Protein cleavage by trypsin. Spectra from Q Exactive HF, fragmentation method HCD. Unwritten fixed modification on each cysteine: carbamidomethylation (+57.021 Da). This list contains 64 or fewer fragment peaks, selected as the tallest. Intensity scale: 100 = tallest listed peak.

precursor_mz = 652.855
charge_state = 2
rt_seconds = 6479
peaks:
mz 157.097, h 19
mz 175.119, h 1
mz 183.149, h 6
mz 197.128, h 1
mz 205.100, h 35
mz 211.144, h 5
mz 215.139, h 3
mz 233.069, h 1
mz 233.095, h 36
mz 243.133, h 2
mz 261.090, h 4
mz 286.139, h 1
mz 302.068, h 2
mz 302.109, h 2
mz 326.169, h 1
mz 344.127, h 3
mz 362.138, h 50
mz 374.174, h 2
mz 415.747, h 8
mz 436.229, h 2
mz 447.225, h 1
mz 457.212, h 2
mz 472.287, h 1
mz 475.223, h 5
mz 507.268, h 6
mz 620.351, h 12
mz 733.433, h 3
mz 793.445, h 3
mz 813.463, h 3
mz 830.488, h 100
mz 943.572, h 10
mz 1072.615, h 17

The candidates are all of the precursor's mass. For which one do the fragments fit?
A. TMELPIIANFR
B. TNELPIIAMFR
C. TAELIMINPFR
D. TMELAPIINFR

The answer is A, TMELPIIANFR.

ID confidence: 0.99
Fragment ions: y1 = 175.12, internal LP-CO = 183.15, a2 = 205.10, internal LP = 211.14, internal EL-CO = 215.14, b2 = 233.10, internal EL = 243.13, internal ME = 261.09, b3-H2O = 344.13, b3 = 362.14, internal MEL = 374.17, y7++ = 415.75, y3 = 436.23, a4 = 447.23, b4-H2O = 457.21, y8++ = 472.29, b4 = 475.22, y4 = 507.27, y5 = 620.35, y6 = 733.43, y7-NH3 = 813.46, y7 = 830.49, y8 = 943.57, y9 = 1072.62